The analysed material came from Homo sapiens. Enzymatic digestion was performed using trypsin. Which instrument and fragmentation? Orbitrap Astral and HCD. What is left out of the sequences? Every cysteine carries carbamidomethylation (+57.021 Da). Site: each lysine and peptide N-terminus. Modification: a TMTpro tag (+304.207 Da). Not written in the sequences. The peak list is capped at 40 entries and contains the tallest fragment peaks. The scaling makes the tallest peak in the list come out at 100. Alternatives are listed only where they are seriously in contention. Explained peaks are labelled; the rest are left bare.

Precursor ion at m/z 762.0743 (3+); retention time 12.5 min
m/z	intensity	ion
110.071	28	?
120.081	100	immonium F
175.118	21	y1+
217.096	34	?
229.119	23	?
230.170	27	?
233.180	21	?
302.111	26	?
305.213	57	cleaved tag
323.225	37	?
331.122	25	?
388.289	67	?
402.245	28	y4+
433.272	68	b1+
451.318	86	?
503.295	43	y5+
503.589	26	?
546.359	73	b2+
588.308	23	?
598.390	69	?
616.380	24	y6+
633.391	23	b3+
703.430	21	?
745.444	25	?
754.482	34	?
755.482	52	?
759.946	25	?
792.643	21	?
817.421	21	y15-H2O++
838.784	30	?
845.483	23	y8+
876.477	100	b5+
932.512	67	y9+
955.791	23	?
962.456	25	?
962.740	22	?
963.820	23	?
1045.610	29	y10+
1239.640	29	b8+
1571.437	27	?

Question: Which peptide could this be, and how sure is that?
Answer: {"QISQDFSELSTQLTGVAR": 0.99}

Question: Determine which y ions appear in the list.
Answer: y1, y4, y5, y6, y8, y9 and y10.

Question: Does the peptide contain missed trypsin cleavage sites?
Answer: There are none.

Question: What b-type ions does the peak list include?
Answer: b1, b2, b3, b5 and b8.